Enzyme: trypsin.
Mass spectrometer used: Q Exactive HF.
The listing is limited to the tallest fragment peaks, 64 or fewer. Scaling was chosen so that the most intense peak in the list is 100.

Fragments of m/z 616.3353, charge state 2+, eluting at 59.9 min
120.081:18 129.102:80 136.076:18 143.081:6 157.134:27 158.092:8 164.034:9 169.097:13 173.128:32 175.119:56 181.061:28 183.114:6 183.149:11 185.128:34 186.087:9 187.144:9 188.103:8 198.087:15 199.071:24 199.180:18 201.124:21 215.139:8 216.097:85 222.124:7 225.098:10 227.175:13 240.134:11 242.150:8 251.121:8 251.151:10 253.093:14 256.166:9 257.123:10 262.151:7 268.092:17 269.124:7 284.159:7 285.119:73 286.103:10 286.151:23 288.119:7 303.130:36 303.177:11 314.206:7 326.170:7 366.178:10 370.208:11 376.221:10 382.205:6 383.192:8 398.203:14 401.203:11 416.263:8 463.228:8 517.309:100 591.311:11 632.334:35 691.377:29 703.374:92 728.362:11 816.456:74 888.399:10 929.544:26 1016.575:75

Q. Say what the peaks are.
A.
mz,ion
175.119,y1 +R
303.177,y2 +Q
416.263,y3 +L
517.309,y4 +T
632.334,y5 +D
703.374,y6 +A
816.456,y7 +L
929.544,y8 +L
1016.575,y9 +S
216.097,b2 +SQ
303.130,b3 +S
158.092,y1-17
286.151,y2-17
198.087,b2-18
199.071,b2-17
285.119,b3-18
286.103,b3-17
398.203,b4-18
188.103,a2
157.134,LA-28 internal
173.128,SL-28 internal
183.114,SL-18 internal
185.128,LA internal
187.144,TL-28 internal
199.180,LL-28 internal
201.124,SL internal
215.139,TL internal
227.175,LL internal
242.150,LQ internal
288.119,ADT internal
314.206,SLL internal
401.203,LADT internal

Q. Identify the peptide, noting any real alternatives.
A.
1. SQSLLADTLQR (almost certain)

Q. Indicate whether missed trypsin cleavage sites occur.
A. Count: 0.

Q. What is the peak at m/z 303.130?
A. m/z 303.130 = b3; the first 3 residues (SQS), charge 1+.